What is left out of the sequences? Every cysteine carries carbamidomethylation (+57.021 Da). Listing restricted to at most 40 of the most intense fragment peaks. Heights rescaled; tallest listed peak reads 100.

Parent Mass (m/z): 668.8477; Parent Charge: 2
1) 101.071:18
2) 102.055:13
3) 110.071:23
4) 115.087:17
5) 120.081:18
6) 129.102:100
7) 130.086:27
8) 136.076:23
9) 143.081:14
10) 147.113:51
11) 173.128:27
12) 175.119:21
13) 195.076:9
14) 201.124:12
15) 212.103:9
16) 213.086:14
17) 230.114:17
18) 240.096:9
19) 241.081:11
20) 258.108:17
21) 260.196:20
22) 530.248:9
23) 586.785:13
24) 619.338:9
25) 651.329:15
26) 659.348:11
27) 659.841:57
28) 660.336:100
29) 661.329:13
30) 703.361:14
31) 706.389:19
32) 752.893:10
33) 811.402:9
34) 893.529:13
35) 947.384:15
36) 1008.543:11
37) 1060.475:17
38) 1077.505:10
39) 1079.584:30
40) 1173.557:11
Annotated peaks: {"101.071": "a1", "102.055": "immonium E", "129.102": "y1-H2O", "130.086": "y1-NH3", "136.076": "immonium Y", "147.113": "y1", "230.114": "a2", "240.096": "b2-H2O", "241.081": "b2-NH3", "258.108": "b2", "260.196": "y2", "530.248": "b9-H2O++", "586.785": "b10-H2O++", "659.841": "p-H2O++", "660.336": "p-NH3++", "893.529": "y7", "947.384": "b8-NH3", "1008.543": "y8", "1060.475": "b9-NH3", "1077.505": "b9", "1079.584": "y9", "1173.557": "b10-NH3"}
ID: QEADSYRNILK
Conf.: firm
PTMs: none | Formula: C57H93N17O20 | Theoretical neutral mass: 1335.6783 Da | Precursor mass error: +1.9 ppm | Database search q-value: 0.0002 | Species: Nasonia vitripennis

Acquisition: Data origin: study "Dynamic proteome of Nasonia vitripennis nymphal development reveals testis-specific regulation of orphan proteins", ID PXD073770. This sample is of Nasonia vitripennis origin. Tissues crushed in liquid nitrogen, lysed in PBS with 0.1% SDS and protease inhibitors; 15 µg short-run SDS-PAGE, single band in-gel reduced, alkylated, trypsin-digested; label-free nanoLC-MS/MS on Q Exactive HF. Digestion enzyme: trypsin. The spectra were recorded on Q Exactive HF.